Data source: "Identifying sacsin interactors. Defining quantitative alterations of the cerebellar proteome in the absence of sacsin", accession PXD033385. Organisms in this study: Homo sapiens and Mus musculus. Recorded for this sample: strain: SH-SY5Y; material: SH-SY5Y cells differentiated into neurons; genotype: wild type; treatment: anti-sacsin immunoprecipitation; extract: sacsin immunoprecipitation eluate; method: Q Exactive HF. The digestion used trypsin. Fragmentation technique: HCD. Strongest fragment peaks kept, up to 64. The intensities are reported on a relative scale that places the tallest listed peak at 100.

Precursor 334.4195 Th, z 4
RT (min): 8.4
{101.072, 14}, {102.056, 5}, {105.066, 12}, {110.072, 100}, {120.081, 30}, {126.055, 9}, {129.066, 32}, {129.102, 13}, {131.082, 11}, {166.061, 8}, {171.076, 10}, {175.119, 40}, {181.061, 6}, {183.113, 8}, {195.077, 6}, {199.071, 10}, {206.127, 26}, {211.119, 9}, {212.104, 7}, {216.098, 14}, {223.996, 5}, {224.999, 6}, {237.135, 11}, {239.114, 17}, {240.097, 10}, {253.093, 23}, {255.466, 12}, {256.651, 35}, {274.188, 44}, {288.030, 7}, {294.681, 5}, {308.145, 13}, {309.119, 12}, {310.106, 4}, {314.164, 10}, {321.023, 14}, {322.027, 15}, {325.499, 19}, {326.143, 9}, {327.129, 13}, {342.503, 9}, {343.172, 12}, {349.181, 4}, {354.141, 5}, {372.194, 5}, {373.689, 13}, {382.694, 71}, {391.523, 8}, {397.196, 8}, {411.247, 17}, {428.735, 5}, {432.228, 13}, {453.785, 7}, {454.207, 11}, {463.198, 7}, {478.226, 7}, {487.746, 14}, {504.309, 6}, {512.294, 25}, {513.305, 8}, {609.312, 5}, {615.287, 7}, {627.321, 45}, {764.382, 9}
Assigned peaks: y1+ 175.119; y2+ 274.188; y3+ 411.247; y3++ 206.127; y4+ 512.294; y4++ 256.651; y5+ 627.321; y5++ 314.164; y6+ 764.382; y6++ 382.694; y6+++ 255.466; y7++ 432.228; y5-H2O+ 609.312; y6-H2O++ 373.689; y8-NH3++ 487.746; b2-H2O+ 239.114; b2-NH3+ 240.097; b3-H2O+ 326.143; b3-NH3+ 327.129; b4-H2O+ 454.207; a1+ 101.072; internal QS 216.098; internal VH 237.135; internal HD 253.093; internal HDT 354.141; imm. H 110.072
Peptide matches:
1. QQSQVHDTHVR, almost certain
Molecular formula: C54H87N21O19 | Precursor error: +0.1 ppm | Observed mass: 1333.649 Da | Residues the ladder does not order: Q1-Q4